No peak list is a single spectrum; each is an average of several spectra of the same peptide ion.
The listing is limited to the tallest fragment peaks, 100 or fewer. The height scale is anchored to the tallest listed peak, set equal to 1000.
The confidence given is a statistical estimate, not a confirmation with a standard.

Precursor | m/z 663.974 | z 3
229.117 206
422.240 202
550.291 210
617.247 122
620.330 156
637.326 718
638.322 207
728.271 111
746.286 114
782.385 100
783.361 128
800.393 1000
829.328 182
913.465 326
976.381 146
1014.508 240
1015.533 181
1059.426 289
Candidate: LDSWDETETLYSQFQK (confidence 0.99)
Modified residues: none | Monoisotopic mass: 1988.9004 Da | Bonds covered: 9 of 15 | Order not shown by the fragments: L1-D2, S3-D5, T7-E8, F14-K16
Assigned peaks: y6 800.393, y5 637.326, y7 913.465, b9-H2O 1059.426, y8 1014.508, y4 550.291, y5 iso1 638.322, b2 229.117, y3 422.240, b7-H2O 829.328, b8 976.381, y6-NH3 783.361, b5 617.247, b6 746.286, b6-H2O 728.271, y6-H2O 782.385

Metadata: Sample from Zea mays. Precursor fragmentation: CID.